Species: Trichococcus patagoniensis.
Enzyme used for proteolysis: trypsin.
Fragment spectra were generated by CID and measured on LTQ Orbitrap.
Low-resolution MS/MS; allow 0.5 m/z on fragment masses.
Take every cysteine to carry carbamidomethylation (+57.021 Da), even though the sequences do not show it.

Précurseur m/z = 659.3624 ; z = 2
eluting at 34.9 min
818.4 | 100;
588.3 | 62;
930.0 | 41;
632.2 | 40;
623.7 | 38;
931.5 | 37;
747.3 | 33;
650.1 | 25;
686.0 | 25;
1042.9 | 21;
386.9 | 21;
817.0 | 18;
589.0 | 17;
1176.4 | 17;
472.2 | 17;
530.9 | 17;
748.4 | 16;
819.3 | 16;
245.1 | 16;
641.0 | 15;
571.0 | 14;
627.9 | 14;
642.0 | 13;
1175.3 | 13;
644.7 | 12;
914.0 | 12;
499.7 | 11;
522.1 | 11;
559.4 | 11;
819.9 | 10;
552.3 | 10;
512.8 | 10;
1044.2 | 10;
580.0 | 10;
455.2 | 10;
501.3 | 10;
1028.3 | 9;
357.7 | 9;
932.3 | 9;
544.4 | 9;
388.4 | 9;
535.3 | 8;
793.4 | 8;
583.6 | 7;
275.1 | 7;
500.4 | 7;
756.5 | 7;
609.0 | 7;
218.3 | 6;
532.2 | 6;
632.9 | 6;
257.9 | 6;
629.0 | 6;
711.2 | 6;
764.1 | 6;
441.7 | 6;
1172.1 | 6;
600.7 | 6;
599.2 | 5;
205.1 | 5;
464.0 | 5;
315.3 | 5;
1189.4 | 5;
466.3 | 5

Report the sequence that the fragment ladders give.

Taking the precursor at m/z 659.3624 with its charge of 2+, we get a neutral mass of 1316.710 Da.

y-ion series, C-terminus onward, starting at 19.018 (water plus a proton):
y2 275.1: +256.1 = a mass that would fit K/Q + K/Q
y4 501.3: +226.2 = a gap that fits E + P, or L/I + L/I (order open)
y5 632.2: +130.9 = M
y6 747.3: +115.1 = D
y7 818.4: +71.1 = A
y8 931.5: +113.1 = L/I
y10 1175.3: +243.8 = a gap that fits D + E, or F + P, or L/I + M, or M(+15.99) + P (order open)
What is left from the last y ion to MH+: 142.4 = a mass that would fit A + A

b series, N-terminal residue first, counted from a proton (1.007):
b ion 386.9: +385.9 = a gap of unknown composition
b ion 571.0: +184.1 = a gap that fits A + L/I, or P + S (order open)
b ion 686.0: +115.0 = D
b ion 817.0: +131.0 = M
b ion 930.0: +113.0 = L/I
How far from the last b ion to MH+ minus water? 369.7 = a gap of unknown composition

Across the two ladders, b 930.0 to the complement of y 275.1: 113.6 = L/I

Combined: [142.4][243.8]LADMLL[256.1]. These steps give only the mass of each gap. Any L could be I.

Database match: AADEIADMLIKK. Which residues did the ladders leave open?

AA accounts for the 142.4 gap (calc. 142.074).
DE accounts for the 243.8 gap (calc. 244.070).
KK accounts for the 256.1 gap (calc. 256.190).
Peptide mass: 1316.701 Da (calculated).

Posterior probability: 0.99
Fragment assignments:
818.4: y7
588.3: y10^2
930.0: b9
632.2: y5
623.7: y11^2
931.5: y8
747.3: y6
650.1: precursor-H2O^2
686.0: b7
386.9: b4
817.0: b8
530.9: y9^2
748.4: y6 isotope
819.3: y7 isotope
571.0: b6
1175.3: y10
501.3: y4
932.3: y8 isotope
275.1: y2
466.3: y8^2